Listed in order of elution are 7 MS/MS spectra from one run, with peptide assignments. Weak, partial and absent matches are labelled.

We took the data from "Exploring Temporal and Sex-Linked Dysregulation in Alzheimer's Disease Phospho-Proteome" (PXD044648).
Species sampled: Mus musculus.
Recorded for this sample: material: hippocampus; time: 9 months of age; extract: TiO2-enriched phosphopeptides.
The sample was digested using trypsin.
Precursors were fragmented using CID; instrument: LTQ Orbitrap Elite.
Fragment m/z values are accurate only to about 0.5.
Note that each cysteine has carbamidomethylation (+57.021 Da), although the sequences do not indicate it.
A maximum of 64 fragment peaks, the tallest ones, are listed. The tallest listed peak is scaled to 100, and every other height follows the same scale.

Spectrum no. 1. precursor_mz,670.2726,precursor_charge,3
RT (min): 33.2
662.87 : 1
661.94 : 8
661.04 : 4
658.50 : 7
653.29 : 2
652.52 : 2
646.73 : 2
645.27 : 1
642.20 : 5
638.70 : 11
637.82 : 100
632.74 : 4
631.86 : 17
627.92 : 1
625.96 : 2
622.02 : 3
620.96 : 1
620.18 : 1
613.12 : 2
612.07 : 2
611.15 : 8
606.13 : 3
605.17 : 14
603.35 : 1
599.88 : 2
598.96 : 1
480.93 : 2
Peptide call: GGS[Phospho]GYHSRS[Phospho]PTRQESSR
Posterior probability: 35%
Competing matches: GGSGYHS[Phospho]RS[Phospho]PTRQESSR (prob. 20%); GGSGY[Phospho]HSRS[Phospho]PTRQESSR (prob. 5%); GGS[Phospho]GYHS[Phospho]RSPTRQESSR (prob. 5%)
The fragments leave the site open.
Peak identities under the best match: {"480.93": "y8^2", "637.82": "parent-98^3", "642.20": "y10^2"}

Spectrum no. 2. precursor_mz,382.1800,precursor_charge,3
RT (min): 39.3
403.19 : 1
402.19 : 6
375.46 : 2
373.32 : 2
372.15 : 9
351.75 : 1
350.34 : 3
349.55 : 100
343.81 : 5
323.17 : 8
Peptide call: RSGS[Phospho]FQGAVR
Posterior probability: 60%
Competing matches: RS[Phospho]GSFQGAVR (prob. 30%)
The fragments leave the site open.
Peak identities under the best match: {"323.17": "b6-98^2", "349.55": "parent-98^3", "372.15": "b6^2"}

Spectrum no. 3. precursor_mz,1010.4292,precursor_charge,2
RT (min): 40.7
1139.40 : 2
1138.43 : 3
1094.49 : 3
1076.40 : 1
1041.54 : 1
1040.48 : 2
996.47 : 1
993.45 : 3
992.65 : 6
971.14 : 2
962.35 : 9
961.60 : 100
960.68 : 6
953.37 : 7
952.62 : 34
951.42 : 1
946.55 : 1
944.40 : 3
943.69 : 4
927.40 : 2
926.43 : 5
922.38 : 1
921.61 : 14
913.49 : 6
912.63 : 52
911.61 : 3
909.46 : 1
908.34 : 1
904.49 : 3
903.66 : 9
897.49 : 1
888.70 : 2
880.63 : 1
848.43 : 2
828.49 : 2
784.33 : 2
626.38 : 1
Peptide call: NS[Phospho]LETVGTPDS[Phospho]GRGRGEK
Posterior probability: 45%
Competing matches: NSLETVGT[Phospho]PDS[Phospho]GRGRGEK (prob. 30%); NSLET[Phospho]VGTPDS[Phospho]GRGRGEK (prob. 10%)
The fragments leave the site open.
Peak identities under the best match: {"626.38": "b6-98", "784.33": "b8-98", "828.49": "y8-98", "926.43": "y8", "927.40": "y8 13C", "961.60": "parent-98^2", "996.47": "b10-98", "1040.48": "y10-98", "1094.49": "b10", "1138.43": "y10", "1139.40": "y10 13C"}

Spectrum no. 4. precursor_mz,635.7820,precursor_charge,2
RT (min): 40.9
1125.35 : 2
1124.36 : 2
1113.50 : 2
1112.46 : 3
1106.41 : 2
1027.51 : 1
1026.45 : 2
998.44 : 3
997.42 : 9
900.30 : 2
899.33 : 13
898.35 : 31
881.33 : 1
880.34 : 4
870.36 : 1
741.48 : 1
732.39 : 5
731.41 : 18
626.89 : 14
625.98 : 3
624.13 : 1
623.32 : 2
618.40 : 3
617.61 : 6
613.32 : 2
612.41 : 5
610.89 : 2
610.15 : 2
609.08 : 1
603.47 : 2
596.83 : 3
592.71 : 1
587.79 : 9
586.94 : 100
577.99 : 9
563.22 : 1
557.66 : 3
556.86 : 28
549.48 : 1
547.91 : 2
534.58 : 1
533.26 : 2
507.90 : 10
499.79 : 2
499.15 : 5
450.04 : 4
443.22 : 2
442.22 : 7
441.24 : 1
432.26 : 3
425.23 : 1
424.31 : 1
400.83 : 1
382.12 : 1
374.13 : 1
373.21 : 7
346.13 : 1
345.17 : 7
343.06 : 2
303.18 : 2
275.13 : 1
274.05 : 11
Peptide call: SADVS[Phospho]PTTEGVK
Posterior probability: 99%
Competing matches: none
Peak identities: {"274.05": "b3", "345.17": "a4", "373.21": "b4", "374.13": "b4 13C", "432.26": "y4", "442.22": "b5-98", "443.22": "b5-98 13C", "499.15": "y9^2", "507.90": "y10-98^2", "533.26": "y5", "556.86": "y10^2", "586.94": "parent-98^2", "626.89": "parent-18^2", "731.41": "y7", "732.39": "y7 13C", "870.36": "b9-98", "880.34": "y8-18", "898.35": "y8", "899.33": "y8 13C", "997.42": "y9", "998.44": "y9 13C", "1026.45": "b11-98", "1027.51": "b11-98 13C", "1112.46": "y10", "1113.50": "y10 13C", "1124.36": "b11", "1125.35": "b11 13C"}

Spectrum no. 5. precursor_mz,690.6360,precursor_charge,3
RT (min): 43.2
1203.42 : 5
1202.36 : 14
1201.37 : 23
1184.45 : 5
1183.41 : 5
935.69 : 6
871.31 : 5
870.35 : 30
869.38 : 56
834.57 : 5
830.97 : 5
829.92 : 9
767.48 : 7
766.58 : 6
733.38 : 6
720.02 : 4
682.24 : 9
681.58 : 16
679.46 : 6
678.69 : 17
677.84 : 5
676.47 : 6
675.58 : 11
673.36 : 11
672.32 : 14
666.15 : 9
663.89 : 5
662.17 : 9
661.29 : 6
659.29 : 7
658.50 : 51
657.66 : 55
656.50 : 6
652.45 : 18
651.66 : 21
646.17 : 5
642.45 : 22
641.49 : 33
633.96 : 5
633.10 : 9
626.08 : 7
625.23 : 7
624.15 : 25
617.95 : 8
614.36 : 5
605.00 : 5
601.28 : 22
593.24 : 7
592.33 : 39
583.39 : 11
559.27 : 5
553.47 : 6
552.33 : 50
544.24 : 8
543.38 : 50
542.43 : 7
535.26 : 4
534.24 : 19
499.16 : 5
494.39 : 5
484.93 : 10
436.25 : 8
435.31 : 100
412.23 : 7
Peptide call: RSSQPS[Phospho]PT[Phospho]TVPASDSPPAK
Posterior probability: 65%
Competing matches: RSS[Phospho]QPS[Phospho]PTTVPASDSPPAK (prob. 5%); RSSQPS[Phospho]PTT[Phospho]VPASDSPPAK (prob. 5%); RS[Phospho]SQPS[Phospho]PTTVPASDSPPAK (prob. 5%)
The fragments leave the site open.
Peak identities under the best match: {"412.23": "y4", "435.31": "y9^2", "484.93": "y10^2", "499.16": "y5", "592.33": "b10-18^2", "614.36": "y6", "657.66": "parent-98^3", "829.92": "b15^2", "869.38": "y9", "1183.41": "b10-18", "1201.37": "b10", "1202.36": "b10 13C"}

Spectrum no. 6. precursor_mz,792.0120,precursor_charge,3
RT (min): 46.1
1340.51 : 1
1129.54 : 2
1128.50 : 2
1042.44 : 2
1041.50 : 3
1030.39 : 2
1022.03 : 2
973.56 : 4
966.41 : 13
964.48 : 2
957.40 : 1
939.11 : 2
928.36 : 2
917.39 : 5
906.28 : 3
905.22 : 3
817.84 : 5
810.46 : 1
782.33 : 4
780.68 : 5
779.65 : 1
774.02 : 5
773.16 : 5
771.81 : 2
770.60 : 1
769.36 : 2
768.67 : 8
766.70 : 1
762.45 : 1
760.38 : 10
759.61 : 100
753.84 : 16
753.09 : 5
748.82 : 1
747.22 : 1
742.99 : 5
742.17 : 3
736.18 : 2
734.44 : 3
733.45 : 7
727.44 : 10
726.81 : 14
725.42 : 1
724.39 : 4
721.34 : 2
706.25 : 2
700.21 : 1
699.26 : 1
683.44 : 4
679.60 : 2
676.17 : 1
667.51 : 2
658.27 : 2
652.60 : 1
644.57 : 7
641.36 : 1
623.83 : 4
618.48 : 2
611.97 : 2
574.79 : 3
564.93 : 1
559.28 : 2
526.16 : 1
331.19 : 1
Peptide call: SPERTEEVLSPDGS[Phospho]PSKS[Phospho]PSK
Posterior probability: 75%
Competing matches: SPERTEEVLSPDGS[Phospho]PS[Phospho]KSPSK (prob. 15%)
The fragments leave the site open.
Peak identities under the best match: {"574.79": "y11-98^2", "618.48": "y12-98^2", "623.83": "y11^2", "658.27": "y12-18^2", "683.44": "b6-17", "759.61": "parent-98^3", "782.33": "b15-98^2", "928.36": "b8", "939.11": "b17^2", "973.56": "b18-98^2", "1041.50": "b9", "1042.44": "b9 13C", "1128.50": "b10", "1129.54": "b10 13C"}

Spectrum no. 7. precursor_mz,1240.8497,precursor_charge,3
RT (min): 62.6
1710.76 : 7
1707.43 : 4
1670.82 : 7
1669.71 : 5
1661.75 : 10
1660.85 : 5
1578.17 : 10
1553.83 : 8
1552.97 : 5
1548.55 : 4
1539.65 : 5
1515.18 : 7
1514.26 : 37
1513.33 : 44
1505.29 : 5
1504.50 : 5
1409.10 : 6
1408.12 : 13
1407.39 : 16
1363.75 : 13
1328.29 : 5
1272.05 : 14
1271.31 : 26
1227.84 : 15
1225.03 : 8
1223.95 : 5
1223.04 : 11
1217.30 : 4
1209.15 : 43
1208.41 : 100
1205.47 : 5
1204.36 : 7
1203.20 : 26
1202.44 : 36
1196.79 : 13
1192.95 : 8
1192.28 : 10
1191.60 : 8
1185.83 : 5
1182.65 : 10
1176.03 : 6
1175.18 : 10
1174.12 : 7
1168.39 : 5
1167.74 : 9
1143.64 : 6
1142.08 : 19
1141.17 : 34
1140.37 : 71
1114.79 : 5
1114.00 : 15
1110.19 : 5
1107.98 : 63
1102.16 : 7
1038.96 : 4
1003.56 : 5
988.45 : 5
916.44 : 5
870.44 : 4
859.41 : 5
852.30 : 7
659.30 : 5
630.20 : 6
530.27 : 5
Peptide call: NST[Phospho]PSEPDSGQGPPAEEEEGEEEAAKEEAEAQGVR
Posterior probability: 55%
Competing matches: NS[Phospho]TPSEPDSGQGPPAEEEEGEEEAAKEEAEAQGVR (prob. 25%); NSTPS[Phospho]EPDSGQGPPAEEEEGEEEAAKEEAEAQGVR (prob. 10%)
The fragments leave the site open.
Peak identities under the best match: {"530.27": "y5", "659.30": "y6", "859.41": "y8", "916.44": "y17^2", "988.45": "y9", "1110.19": "y20^2", "1167.74": "b22^2", "1208.41": "parent-98^3", "1223.04": "b23-18^2", "1271.31": "y24^2", "1363.75": "y26^2", "1407.39": "y27^2", "1513.33": "y29^2", "1578.17": "y30^2", "1660.85": "y32-18^2", "1669.71": "y32^2"}